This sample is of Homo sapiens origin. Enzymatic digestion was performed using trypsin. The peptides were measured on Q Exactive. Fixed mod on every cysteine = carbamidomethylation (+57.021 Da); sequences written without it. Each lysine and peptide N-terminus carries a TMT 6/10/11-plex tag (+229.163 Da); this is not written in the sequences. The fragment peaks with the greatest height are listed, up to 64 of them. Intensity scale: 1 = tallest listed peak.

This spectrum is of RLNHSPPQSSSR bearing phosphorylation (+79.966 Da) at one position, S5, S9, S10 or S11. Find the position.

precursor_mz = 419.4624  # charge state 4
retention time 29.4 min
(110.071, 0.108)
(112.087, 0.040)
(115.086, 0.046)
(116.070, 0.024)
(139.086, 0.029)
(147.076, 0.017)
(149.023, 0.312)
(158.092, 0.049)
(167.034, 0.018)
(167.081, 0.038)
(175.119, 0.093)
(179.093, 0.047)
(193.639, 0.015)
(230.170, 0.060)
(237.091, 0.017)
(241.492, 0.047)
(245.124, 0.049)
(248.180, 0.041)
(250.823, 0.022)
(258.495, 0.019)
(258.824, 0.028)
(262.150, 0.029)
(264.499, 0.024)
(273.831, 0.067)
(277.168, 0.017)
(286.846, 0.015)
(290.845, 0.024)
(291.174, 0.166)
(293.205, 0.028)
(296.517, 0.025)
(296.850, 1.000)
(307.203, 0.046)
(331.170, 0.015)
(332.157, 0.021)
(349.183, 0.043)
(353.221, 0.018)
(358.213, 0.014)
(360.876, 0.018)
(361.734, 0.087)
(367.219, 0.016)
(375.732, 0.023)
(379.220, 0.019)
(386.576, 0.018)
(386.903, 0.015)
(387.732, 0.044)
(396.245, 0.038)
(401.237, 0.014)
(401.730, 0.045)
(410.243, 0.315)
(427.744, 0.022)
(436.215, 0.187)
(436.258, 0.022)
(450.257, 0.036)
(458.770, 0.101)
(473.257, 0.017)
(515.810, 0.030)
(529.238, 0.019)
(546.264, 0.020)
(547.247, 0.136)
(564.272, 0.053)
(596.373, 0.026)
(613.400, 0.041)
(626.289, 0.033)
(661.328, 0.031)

The signal assigned to y4 at 436.215, y5 at 564.272 and y6 at 661.328 is compatible with S5 and not with S9. y3 at 349.183, y4 at 436.215 and y5 at 564.272 can be explained by S5 but not by S10. The observation of y3 at 349.183, y4 at 436.215 and y5 at 564.272 is consistent with S5 and inconsistent with S11. The site of modification is S5; the peptide is RLNHS[+79.9663]PPQSSSR.

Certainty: high
Labelled peaks: y1 (175.12) | y2 (262.15) | y3 (349.18) | y4 (436.22) | y5 (564.27) | y6 (661.33) | y6^2 (331.17) | b1^2 (193.64) | b3 (613.40) | b3^2 (307.20) | b4^2 (375.73) | b4^3 (250.82) | y1-NH3 (158.09) | y2-NH3 (245.12) | y3-NH3 (332.16) | y5-H2O (546.26) | y5-NH3 (547.25) | b3-NH3 (596.37) | b4-NH3^2 (367.22) | b5-H3PO4^2 (410.24) | b6-H3PO4^2 (458.77) | imm H (110.07) | imm R-NH3 (112.09) | cleaved tag (230.17)